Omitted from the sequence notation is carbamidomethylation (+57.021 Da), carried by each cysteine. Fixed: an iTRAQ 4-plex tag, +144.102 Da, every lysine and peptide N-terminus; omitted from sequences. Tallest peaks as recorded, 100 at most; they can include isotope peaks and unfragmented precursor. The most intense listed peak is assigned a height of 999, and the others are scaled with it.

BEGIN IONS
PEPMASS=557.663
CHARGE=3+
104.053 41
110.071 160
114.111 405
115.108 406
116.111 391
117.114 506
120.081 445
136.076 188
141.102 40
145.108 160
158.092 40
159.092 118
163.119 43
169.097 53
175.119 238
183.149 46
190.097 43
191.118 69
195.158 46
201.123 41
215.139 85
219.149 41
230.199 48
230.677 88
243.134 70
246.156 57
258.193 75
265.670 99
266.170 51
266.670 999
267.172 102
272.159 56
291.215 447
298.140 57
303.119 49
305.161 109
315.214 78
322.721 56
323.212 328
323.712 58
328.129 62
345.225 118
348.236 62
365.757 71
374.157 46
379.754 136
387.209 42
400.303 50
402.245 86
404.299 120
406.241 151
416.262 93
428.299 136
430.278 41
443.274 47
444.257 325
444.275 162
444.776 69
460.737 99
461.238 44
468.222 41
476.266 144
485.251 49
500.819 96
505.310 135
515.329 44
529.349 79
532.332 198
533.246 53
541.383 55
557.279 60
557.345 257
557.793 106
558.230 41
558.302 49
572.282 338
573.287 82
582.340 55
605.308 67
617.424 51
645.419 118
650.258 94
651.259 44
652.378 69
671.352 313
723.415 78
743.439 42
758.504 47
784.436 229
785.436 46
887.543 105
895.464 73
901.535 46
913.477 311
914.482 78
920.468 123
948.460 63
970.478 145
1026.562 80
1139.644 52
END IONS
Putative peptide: KDIIELVSYFR
Probability correct: 99%
Runners-up: none in contention
Mods: only the fixed ones | Elemental formula: C73[13C]6H127N17[15N]2O20 | Monoisotopic mass: 1669.9647 Da | Intensity explained: 57% | Bond coverage: 8 of 10 | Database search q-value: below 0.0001 | Protein match: EF-hand calcium-binding domain-containing protein 3 (Efcab3, Q80X60) | Taxon: Mus musculus | Neutral mass: 1669.967 Da
Fragment matches: b2^2 at 266.670, reporter ion at 117.114, imm(F) at 120.081, reporter ion at 115.108, reporter ion at 114.111, reporter ion at 116.111, y4 at 572.282, b3^2 at 323.212, y5 at 671.352, y7 at 913.477, y1 at 175.119, y6 at 784.436, b2 at 532.332, imm(Y) at 136.076, b5^2 at 444.275, cleaved tag at 145.108, b4^2 at 379.754, b3 at 645.419, y2-NH3 at 305.161, b5 at 887.543, b2^2 isotope at 267.172, b6^2 at 500.819, internal IE-CO at 215.139, y4 isotope at 573.287, y8 at 1026.562, y7 isotope at 914.482, y7-H2O at 895.464, internal IE at 243.134, b5^2 isotope at 444.776, b3^2 isotope at 323.712, y9 at 1139.644, a3 at 617.424, y3 at 485.251, b4 at 758.504, y6 isotope at 785.436, y3-NH3 at 468.222, y1-NH3 at 158.092

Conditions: Sample source (organism): Mus musculus. The sample: material: sperm; itraq mix: Cmtm4 knockout and wild type. The protease here was trypsin. The instrument used was Q Exactive.